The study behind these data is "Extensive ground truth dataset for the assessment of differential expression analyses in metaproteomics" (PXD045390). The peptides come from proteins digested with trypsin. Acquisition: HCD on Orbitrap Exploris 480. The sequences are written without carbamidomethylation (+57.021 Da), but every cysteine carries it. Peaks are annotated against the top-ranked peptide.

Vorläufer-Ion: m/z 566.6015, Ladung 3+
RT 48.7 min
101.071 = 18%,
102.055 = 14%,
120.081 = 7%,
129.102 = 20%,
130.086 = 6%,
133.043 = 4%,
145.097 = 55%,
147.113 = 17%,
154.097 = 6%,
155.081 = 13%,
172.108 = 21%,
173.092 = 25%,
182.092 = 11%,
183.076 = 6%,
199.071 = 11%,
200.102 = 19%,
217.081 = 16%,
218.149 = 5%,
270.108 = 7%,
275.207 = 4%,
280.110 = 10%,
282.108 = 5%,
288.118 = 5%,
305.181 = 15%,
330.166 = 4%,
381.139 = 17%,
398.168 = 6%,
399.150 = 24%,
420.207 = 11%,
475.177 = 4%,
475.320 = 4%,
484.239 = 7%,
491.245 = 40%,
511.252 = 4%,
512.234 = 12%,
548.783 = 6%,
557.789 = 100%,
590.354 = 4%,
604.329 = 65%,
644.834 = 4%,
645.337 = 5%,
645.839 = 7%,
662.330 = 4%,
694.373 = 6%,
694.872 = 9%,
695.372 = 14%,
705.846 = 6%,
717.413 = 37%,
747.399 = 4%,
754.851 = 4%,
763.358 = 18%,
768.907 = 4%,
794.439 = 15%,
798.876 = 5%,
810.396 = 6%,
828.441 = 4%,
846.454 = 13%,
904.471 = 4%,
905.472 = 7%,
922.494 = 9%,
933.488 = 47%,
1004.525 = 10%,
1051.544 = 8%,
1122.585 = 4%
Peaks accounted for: 147.113 [y1], 275.207 [y2], 475.320 [y4], 590.354 [y5], 794.439 [y7], 922.494 [y8], 1051.544 [y9], 1122.585 [y10], 662.330 [y12^2], 705.846 [y13^2], 763.358 [y14^2], 798.876 [y15^2], 173.092 [b2], 288.118 [b3], 129.102 [y1-H2O], 130.086 [y1-NH3], 905.472 [y8-NH3], 754.851 [y14-NH3^2], 155.081 [b2-H2O], 270.108 [b3-H2O], 145.097 [a2], 101.071 [immonium Q], 102.055 [immonium E], 120.081 [immonium F]
Plausible peptides:
1. TADSSNAEQGFDSLKK | 0.99
Formula: C70H112N20O29
Theoretical neutral mass: 1696.7904 Da
Precursor error: -4.6 ppm
Share of listed intensity explained: 31%
Cleavages seen: 12 of 15
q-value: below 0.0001
Order not fixed by the main ion series: S5-N6, G10-F11, S13-L14
Likely co-fragmented peptide: QASEIIADSAK [z=2] - 200.102 [b2], 218.149 [y2], 305.181 [y3], 420.207 [y4], 491.245 [y5], 604.329 [y6], 717.413 [y7], 846.454 [y8], 933.488 [y9], 1004.525 [y10]